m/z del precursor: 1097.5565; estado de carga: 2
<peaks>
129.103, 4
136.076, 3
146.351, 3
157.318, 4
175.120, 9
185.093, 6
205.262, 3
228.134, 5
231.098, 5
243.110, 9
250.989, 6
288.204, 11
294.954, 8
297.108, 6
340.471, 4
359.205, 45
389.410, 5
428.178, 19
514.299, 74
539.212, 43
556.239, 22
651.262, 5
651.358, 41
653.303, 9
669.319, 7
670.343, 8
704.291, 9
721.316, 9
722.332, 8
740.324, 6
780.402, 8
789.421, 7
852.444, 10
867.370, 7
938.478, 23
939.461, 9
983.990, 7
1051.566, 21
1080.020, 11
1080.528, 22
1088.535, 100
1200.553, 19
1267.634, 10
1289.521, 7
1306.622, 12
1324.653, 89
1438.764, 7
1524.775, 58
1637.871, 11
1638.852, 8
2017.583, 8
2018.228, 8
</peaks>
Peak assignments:
m/z 175.120: y1
m/z 228.134: b2
m/z 243.110: int. NQ
m/z 288.204: y2
m/z 514.299: y4
m/z 651.358: y5
m/z 670.343: b6
m/z 780.402: y6
m/z 938.478: y8
m/z 983.990: y18^2
m/z 1051.566: y9
m/z 1267.634: y11
m/z 1306.622: y12-H2O
m/z 1324.653: y12
m/z 1524.775: y14
m/z 1637.871: y15
Potential peptides:
- NISNQLSIGTDISAQ[+0.9840]HPELR - 90%
Formula: C92H152N28O34
Mass error: -1.9 ppm
Source protein: Secernin-2 (SCRN2, Q96FV2)
Position in protein: 190-209
Precursor neutral mass: 2193.098 Da

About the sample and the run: Sample: Homo sapiens. Proteins were cut into peptides with trypsin. Fragmentation by HCD.